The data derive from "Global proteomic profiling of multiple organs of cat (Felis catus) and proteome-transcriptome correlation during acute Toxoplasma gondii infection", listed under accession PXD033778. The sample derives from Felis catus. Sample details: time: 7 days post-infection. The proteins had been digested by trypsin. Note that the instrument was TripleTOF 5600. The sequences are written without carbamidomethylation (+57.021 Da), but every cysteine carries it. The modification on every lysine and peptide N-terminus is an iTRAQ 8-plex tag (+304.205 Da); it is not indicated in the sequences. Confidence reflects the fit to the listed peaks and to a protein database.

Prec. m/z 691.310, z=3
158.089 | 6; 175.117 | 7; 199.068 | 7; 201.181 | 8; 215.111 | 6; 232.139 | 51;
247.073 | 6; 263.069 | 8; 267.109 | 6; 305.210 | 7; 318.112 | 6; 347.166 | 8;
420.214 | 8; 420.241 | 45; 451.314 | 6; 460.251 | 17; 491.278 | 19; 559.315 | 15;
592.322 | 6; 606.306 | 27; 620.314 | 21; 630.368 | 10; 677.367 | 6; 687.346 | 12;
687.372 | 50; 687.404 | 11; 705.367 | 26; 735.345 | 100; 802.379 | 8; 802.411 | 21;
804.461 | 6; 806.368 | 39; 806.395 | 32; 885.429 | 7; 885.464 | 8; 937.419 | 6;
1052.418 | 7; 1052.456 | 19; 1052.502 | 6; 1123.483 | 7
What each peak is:
175.12 y1 +R
232.14 y2 +G
347.17 y3 +D
460.25 y4 +L
559.32 y5 +V
630.37 y6 +A
687.37 y7 +G
802.41 y8 +D
420.24 b1 +D
491.28 b2 +A
620.31 b3 +E
735.35 b4 +D
806.40 b5 +A
937.42 b6 +M
1052.46 b7 +D
1123.48 b8 +A
215.11 y2-NH3
592.32 a3
247.07 internal MD
263.07 internal M(ox)D
318.11 internal DAM
305.21 cleaved tag
Best candidate: DAEDAMDAM(ox)DGAVLDGR
Assignment confidence: very high
Next best: none close
Modified residues: oxidation on M9; Elemental formula: C75[13C]7H134N23[15N]O34S2; Intensity explained: 69%; Protein: Serine/arginine-rich splicing factor 2 (SRSF2, A0ABI7Z0P2); Protein's organism: Felis catus; Observed mass: 2070.908 Da